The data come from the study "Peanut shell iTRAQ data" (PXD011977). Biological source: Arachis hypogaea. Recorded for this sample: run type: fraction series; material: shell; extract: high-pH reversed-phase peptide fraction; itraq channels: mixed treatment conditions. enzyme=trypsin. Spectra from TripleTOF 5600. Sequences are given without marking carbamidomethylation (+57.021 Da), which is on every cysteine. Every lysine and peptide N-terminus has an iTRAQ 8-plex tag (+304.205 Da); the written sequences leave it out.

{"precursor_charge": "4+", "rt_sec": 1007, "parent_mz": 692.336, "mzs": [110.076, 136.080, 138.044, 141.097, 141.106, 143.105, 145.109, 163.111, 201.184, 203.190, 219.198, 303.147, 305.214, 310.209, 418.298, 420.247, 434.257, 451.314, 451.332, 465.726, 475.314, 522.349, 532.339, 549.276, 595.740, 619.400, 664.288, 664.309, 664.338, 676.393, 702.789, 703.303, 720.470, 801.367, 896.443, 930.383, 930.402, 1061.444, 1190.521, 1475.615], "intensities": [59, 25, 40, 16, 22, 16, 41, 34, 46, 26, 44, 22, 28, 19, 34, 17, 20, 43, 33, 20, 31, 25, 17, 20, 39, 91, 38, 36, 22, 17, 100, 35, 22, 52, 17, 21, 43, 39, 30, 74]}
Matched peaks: 451.314 y1 +K, 522.349 y2 +A, 619.400 y3 +P, 310.209 y3++, 720.470 y4 +T, 420.247 b1 +D, 549.276 b2 +E, 664.309 b3 +D, 801.367 b4 +H, 930.402 b5 +E, 1061.444 b6 +M, 595.740 b7++ +E, 702.789 b9++ +VD, 1475.615 b10 +A
Likeliest peptide: DEDHEMEVDAATSAIQTPAK
Match probability: 0.99
PTMs: only the fixed ones | Chemical formula: C102[13C]14H188N30[15N]2O43S | Monoisotopic mass: 2765.3639 Da | Intensity explained: 45% | Backbone bonds with an ion: 13 of 19 | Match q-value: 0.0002 | Observed mass: 2765.315 Da